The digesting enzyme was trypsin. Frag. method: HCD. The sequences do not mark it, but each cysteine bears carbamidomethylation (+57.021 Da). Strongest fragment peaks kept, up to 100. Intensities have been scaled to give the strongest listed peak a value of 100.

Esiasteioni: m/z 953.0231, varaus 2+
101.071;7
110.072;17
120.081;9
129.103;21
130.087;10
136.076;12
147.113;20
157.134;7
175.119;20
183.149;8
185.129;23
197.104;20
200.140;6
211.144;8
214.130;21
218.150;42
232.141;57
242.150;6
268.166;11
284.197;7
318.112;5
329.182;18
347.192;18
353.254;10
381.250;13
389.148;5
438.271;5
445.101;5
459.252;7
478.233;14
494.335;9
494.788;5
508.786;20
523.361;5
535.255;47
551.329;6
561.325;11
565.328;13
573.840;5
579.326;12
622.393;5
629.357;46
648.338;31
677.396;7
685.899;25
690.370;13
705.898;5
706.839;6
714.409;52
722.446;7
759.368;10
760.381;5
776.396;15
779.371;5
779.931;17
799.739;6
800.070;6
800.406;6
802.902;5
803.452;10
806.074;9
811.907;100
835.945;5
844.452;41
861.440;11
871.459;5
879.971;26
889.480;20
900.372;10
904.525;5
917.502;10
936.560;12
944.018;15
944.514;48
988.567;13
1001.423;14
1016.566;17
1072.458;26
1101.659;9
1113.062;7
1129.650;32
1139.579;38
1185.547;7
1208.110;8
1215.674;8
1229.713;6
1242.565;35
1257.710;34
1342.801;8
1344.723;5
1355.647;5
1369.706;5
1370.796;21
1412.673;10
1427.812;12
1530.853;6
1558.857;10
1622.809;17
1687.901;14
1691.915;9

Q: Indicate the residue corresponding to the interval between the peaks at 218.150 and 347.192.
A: The interval measures 129.042 and matches glutamate (E), residue mass 129.043.

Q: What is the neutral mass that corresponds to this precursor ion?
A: Applying (m/z − 1.00728) × 2 yields 1904.032 Da.

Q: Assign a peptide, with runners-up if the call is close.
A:
1) GRPLHELNVLQLGMEAK (confidence 99%)

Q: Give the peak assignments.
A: 101.071: Q immonium, 110.072: H immonium, 129.103: y1-18, 130.087: y1-17, 147.113: y1, 183.149: int PL-28, 197.104: b2-17, 200.140: y2-18, 211.144: int PL, 214.130: b2, 218.150: y2, 242.150: int LQ, 318.112: int GME, 329.182: y3-18, 347.192: y3, 389.148: int GMEA, 459.252: b8(2+), 478.233: y4, 508.786: b9(2+), 535.255: y5, 561.325: b5, 565.328: b10(2+), 629.357: b11(2+), 648.338: y6, 685.899: b12(2+), 690.370: b6, 705.898: b13-17(2+), 714.409: b13(2+), 759.368: y7-17, 776.396: y7, 779.931: b14(2+), 803.452: b7, 835.945: b15-17(2+), 844.452: b15(2+), 879.971: b16(2+), 889.480: y8, 917.502: b8, 944.018: precursor-18(2+), 944.514: precursor-17(2+), 988.567: a9, 1016.566: b9, 1101.659: a10, 1129.650: b10, 1215.674: y11, 1229.713: a11, 1257.710: b11, 1342.801: a12, 1344.723: y12, 1370.796: b12, 1427.812: b13, 1530.853: a14, 1558.857: b14, 1687.901: b15, 1691.915: y15

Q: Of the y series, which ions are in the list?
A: y1, y2, y3, y4, y5, y6, y7, y8, y11, y12 and y15.